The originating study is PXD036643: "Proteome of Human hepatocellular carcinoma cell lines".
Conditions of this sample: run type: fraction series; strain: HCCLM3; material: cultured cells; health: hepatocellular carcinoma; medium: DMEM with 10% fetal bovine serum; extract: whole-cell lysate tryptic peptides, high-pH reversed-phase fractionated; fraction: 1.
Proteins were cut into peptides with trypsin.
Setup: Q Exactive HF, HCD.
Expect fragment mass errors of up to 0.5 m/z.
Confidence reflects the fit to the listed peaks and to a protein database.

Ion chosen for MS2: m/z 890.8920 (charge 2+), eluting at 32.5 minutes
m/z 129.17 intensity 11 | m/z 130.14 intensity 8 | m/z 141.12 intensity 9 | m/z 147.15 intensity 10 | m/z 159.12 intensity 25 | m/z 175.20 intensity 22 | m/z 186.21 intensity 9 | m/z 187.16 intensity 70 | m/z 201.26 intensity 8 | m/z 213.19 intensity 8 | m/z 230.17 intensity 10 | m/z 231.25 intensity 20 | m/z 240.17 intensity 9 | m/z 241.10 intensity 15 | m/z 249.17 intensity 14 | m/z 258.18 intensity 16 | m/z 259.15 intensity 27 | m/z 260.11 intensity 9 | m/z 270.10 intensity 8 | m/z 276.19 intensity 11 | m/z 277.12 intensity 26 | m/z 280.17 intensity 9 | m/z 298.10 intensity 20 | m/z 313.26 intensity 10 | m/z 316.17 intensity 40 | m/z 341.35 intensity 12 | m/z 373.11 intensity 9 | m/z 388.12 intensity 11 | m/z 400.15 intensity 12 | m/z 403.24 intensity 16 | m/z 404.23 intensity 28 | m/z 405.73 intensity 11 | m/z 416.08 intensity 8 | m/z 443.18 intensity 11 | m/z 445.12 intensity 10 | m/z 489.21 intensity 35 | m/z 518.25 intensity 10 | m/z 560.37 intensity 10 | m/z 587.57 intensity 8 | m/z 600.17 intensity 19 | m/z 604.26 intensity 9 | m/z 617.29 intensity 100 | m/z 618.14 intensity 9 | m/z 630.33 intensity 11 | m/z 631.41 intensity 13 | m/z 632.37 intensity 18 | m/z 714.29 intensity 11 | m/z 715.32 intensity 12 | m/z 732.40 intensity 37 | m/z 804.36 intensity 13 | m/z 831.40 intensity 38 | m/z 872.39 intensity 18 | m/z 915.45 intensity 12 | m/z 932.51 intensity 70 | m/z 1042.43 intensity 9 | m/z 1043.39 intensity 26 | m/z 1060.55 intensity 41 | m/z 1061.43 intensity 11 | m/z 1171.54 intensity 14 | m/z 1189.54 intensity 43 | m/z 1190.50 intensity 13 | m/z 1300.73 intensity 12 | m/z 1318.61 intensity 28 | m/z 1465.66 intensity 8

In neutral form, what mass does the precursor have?
1779.769 Da, calculated as (m/z − 1.00728) × 2.

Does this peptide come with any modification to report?
Yes, this peptide carries carbamidomethylation on C14.

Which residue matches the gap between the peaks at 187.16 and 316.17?
Subtraction gives 129.01, which matches the residue mass of glutamate (E) (129.04).

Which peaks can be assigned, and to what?
mz,ion
147.15,y(1)
404.23,y(3)
560.37,y(4)
617.29,y(5)
732.40,y(6)
831.40,y(7)
932.51,y(8)
1060.55,y(9)
1189.54,y(10)
1318.61,y(11)
1465.66,y(12)
187.16,b(2)
316.17,b(3)
129.17,y(1)-H2O
715.32,y(6)-NH3
915.45,y(8)-NH3
1171.54,y(10)-H2O
298.10,b(3)-H2O
445.12,b(4)-H2O
159.12,a(2)
618.14,y(5) isotope
1061.43,y(9) isotope
1190.50,y(10) isotope

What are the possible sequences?
GEEFEEQTVDGRPC(cam)K [99%]

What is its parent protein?
Cellular retinoic acid-binding protein 2 (CRABP2, P29373), residues 69 to 83.

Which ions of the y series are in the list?
y1, y3, y4, y5, y6, y7, y8, y9, y10, y11 and y12.